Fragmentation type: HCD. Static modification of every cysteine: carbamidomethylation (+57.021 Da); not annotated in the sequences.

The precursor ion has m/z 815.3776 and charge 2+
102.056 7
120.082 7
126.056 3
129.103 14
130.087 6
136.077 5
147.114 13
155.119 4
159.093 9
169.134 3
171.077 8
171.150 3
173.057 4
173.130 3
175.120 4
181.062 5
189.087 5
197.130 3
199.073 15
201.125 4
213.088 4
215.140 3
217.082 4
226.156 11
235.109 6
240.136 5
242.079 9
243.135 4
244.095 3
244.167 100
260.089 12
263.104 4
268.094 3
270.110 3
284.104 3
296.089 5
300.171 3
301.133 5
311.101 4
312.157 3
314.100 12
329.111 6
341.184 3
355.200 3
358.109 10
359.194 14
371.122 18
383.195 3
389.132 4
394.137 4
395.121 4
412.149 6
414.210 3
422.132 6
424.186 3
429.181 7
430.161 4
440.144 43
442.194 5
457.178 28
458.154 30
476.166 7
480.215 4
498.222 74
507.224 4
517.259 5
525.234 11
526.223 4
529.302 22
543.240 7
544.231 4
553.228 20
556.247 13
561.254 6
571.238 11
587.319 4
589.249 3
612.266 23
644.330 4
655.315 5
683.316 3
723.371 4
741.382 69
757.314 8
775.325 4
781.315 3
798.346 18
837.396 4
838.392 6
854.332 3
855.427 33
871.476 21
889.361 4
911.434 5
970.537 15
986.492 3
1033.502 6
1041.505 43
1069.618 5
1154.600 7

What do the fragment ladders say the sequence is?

The neutral mass of the precursor (m/z 815.3776, 2+) is 1628.741 Da.

We read the y series from the C-terminus, starting from water plus a proton (19.018):
y1 147.114: +128.096 = K
y2 244.167: +97.053 = P
y3 359.194: +115.027 = D
y5 529.302: +170.108 = possibly A + V, or G + L/I
y6 644.330: +115.028 = D
y7 741.382: +97.052 = P
y8 855.427: +114.045 = N
y9 1041.505: +186.078 = W
y10 1154.600: +113.095 = L/I
From the final y ion to the full peptide (MH+): 475.15 = a stretch that the mass alone does not identify

b series (read from the N-terminus; start 1.007, a proton):
b2 217.082: +216.075 = possibly D + T, or E + S
b4 389.132: +172.050 = possibly D + G
b5 476.166: +87.034 = S
b6 589.249: +113.083 = L/I
b7 775.325: +186.076 = W
b8 889.361: +114.036 = N

What the steps support is <216.075><172.050>SLWNPD<170.108>DPK; they leave the rest open. L = Leu or Ile.

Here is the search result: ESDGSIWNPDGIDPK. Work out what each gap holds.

216.075 = ES (calculated 216.075)
172.050 = DG (calculated 172.048)
170.108 = GI (calculated 170.106)
Its calculated mass is 1628.732 Da, and the precursor gives 1628.741.

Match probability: 0.99
Peak annotations: 244.167: y2, 498.222: internal PDGID, 741.382: y7, 1041.505: y9, 855.427: y8, 458.154: b5-H2O, 529.302: y5, 371.122: b4-H2O, 199.073: b2-H2O, 129.103: y1-H2O, 359.194: y3, 147.114: y1, 314.100: b3-H2O, 260.089: internal SDG, 571.238: b6-H2O, 226.156: y2-H2O, 242.079: internal SDG-H2O, 159.093: Imm-W, 757.314: b7-H2O, 102.056: a1, 476.166: b5, 1154.600: y10, 130.087: y1-NH3, 561.254: a6, 838.392: y8-NH3, 301.133: internal WN, 189.087: a2, 213.088: internal PD, 217.082: b2, 173.057: internal DG, 644.330: y6, 389.132: b4, 201.125: internal SI, 889.361: b8, 723.371: y7-H2O, 775.325: b7, 270.110: internal PDG, 589.249: b6, 383.195: internal PDGI, 300.171: internal IW, 341.184: y3-H2O, 173.130: internal SI-CO